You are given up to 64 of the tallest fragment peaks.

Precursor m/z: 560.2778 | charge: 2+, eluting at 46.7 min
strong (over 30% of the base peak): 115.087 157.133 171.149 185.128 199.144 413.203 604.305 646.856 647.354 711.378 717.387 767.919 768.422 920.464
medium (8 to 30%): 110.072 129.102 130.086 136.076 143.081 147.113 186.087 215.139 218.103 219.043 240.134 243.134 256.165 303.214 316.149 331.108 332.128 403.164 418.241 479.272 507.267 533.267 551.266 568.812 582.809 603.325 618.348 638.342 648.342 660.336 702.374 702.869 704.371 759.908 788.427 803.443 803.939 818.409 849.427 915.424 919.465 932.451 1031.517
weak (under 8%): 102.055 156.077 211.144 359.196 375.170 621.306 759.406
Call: N[Deamidated]CLALADDRK
Confidence in the match: 98%
Formula: C45H78N14O17S
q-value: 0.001
Measured neutral mass: 1118.541 Da
Order not fixed by the main ion series: N1-C2
Fragment annotation: 129.10 = y1-H2O | 130.09 = y1-NH3 | 147.11 = y1 | 219.04 = b2 | 303.21 = y2 | 332.13 = b3 | 359.20 = y6^2 | 375.17 = a4 | 403.16 = b4 | 418.24 = y3 | 533.27 = y4 | 551.27 = prec-H2O^2 | 604.31 = y5 | 717.39 = y6 | 788.43 = y7

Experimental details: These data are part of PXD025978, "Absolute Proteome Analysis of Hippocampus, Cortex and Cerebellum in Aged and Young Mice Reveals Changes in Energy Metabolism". The sample analysed here came from Mus musculus. The sample: strain: C57BL/10J; extract: SDS lysate, MED FASP LysC and trypsin digest. Digest: trypsin. Instrument: Q Exactive HF, HCD.